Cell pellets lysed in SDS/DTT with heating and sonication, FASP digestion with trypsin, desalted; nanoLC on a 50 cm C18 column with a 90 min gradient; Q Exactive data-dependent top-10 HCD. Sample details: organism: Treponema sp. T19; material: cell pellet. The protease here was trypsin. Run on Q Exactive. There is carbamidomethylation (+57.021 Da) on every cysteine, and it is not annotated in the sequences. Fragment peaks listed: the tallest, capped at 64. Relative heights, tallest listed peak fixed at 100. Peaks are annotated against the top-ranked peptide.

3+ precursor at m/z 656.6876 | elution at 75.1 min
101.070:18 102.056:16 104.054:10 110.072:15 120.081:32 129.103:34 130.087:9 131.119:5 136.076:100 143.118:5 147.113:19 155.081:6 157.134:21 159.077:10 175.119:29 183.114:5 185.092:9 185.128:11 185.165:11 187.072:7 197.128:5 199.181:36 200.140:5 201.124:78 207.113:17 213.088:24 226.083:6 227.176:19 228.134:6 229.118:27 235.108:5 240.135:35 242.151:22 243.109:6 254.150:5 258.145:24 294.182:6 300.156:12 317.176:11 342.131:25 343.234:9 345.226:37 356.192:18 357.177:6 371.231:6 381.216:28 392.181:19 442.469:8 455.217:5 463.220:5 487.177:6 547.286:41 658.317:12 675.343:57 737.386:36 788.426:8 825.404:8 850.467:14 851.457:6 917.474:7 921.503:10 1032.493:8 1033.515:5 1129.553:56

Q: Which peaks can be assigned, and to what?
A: y1+ +R (175.12); y3+ +VA (345.23); y5+ +SD (547.29); y6+ +Q (675.34); y7+ +I (788.43); y8+ +E (917.47); y9+ +D (1032.49); y10+ +P (1129.55); b2+ +AS (159.08); b3+ +V (258.15); b4+ +I (371.23); y6-NH3+ (658.32); b3-H2O+ (240.14); a4+ (343.23); internal-PDE (342.13); internal-LQN (356.19); internal-LPDE (455.22); imm Q (101.07); imm E (102.06)

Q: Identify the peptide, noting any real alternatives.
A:
1. ASVILQNLPDEIQSDVAR (prob. 0.99)
Another precursor seems to contribute: DIYAIGDAISFK/2 at m/z 656.84, with y1+ (147.11); b2+ (229.12); y2+ (294.18); y3+ (381.22); b3+ (392.18); b4+ (463.22); y7+ (737.39); y8+ (850.47); y9+ (921.50)